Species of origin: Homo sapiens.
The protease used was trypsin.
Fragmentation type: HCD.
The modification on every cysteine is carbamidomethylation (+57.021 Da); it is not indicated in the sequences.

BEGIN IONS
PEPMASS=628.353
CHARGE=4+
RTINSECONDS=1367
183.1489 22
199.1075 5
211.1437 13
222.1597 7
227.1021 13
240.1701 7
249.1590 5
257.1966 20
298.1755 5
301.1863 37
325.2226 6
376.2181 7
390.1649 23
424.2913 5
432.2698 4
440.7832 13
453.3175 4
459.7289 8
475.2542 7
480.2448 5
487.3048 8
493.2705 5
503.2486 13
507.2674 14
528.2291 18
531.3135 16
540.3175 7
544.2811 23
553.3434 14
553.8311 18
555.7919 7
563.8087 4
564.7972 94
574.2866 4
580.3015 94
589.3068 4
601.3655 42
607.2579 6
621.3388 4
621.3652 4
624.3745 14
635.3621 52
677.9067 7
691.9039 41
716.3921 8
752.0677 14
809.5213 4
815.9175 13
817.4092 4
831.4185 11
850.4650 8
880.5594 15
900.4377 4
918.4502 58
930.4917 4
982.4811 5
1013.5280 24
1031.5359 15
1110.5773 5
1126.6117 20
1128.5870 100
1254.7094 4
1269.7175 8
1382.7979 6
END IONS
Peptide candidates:
- KKPVKVEAPEYIPISDDPKASAK, 99%
Mods: none
Formula: C114H188N28O35
Monoisotopic mass: 2509.3792 Da
Bonds covered: 13 of 22
Peak annotations:
183.1489	internal-IP-CO
199.1075	internal-PE-CO
211.1437	internal-IP
227.1021	internal-PE
240.1701	b2-NH3
257.1966	b2
298.1755	internal-PIS
301.1863	y6²⁺
325.2226	internal-KPV
376.2181	y4
390.1649	internal-PEY
424.2913	internal-PVKV
432.2698	b8-NH3²⁺
440.7832	b8²⁺
453.3175	b4
459.7289	y9²⁺
503.2486	internal-PEYI
507.2674	y10-H2O²⁺
528.2291	internal-PISDD
544.2811	y15³⁺
553.8311	b10²⁺
555.7919	y11-H2O²⁺
564.7972	y11²⁺
601.3655	y6
621.3388	y12²⁺
624.3745	internal-PVKVEA
635.3621	b11²⁺
691.9039	b12²⁺
716.3921	y7
752.0677	y21³⁺
809.5213	b7
815.9175	y15²⁺
831.4185	y8
880.5594	b8
900.4377	y9-H2O
918.4502	y9
1013.5280	y10-H2O
1031.5359	y10
1110.5773	y11-H2O
1128.5870	y11
1269.7175	b11
1382.7979	b12